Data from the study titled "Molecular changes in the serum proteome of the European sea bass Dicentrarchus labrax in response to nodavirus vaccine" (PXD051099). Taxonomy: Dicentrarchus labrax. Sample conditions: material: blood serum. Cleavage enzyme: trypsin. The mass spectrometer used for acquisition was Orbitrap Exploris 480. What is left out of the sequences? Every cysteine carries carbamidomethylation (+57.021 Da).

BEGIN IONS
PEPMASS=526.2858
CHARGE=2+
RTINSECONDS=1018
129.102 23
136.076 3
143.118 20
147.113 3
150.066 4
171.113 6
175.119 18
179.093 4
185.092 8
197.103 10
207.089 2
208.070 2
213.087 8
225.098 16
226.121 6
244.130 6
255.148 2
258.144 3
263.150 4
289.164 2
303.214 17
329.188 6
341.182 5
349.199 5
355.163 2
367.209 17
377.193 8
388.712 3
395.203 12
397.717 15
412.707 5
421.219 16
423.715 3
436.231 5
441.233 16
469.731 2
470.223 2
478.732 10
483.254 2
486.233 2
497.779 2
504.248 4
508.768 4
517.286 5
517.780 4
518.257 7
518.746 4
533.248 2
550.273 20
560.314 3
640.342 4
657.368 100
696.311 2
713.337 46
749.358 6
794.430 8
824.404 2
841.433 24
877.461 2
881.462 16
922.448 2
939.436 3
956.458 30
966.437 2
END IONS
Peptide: GISHPQEKR
Probability correct: 99%
PTMs: none
Calculated mass: 1050.5570 Da
Precursor error: +0.0 ppm
Explained intensity: 54%
Neutral mass: 1050.557 Da
Residues whose order the peaks leave open: Q6-E7
Labelled peaks: {"175.119": "y1", "303.214": "y2", "560.314": "y4", "657.368": "y5", "329.188": "y5(2+)", "794.430": "y6", "397.717": "y6(2+)", "881.462": "y7", "441.233": "y7(2+)", "497.779": "y8(2+)", "171.113": "b2", "258.144": "b3", "395.203": "b4", "749.358": "b7", "640.342": "y5-17", "388.712": "y6-18(2+)", "377.193": "b4-18", "143.118": "a2", "367.209": "a4", "517.286": "prec-18(2+)", "197.103": "int. SH-28", "207.089": "int. SH-18", "225.098": "int. SH", "226.121": "int. PQ", "355.163": "int. PQE", "483.254": "int. PQEK"}